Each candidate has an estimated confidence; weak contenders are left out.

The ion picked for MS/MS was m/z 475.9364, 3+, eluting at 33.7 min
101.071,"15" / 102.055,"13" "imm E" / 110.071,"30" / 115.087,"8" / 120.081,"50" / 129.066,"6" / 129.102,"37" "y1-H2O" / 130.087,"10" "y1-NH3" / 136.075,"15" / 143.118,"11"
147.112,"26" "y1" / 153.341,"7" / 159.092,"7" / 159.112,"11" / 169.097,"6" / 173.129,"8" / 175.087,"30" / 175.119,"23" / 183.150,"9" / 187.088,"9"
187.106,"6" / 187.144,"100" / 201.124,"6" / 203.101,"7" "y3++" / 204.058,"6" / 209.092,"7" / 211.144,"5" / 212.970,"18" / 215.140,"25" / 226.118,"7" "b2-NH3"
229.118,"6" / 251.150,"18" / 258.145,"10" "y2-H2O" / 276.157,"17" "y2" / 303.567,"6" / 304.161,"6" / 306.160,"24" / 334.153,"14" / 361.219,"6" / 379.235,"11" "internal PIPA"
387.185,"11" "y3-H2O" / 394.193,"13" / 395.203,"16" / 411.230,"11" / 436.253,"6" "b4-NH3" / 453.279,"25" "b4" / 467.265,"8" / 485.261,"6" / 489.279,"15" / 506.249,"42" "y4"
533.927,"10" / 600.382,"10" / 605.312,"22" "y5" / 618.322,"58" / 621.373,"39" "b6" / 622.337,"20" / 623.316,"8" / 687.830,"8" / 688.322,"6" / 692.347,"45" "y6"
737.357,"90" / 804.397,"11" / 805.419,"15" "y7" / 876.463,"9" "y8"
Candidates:
1. NKPIPALSVTEEK (prob. 99%)
PTMs: none
Monoisotopic mass: 1424.7875 Da
Precursor mass error: -0.1 ppm
Bond coverage: 9 of 12
Organism: Bos taurus
Neutral mass: 1424.787 Da
Stretches of unproven order: N1-I4
Apparently also in the isolation window: FWEQSVR [z=2] - 175.119 = y1, 334.153 = b2, 361.219 = y3, 489.279 = y4, 618.322 = y5, 804.397 = y6

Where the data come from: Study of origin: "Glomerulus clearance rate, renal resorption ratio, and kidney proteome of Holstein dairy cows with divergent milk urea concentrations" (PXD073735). organism=Bos taurus. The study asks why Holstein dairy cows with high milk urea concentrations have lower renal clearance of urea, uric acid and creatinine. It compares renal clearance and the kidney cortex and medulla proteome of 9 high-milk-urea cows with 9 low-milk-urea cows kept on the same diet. Sample conditions: strain: German Holstein; material: kidney cortex and medulla; medium: total mixed ration, 15% crude protein. The peptides result from digestion with trypsin. Acquired on Q Exactive HF.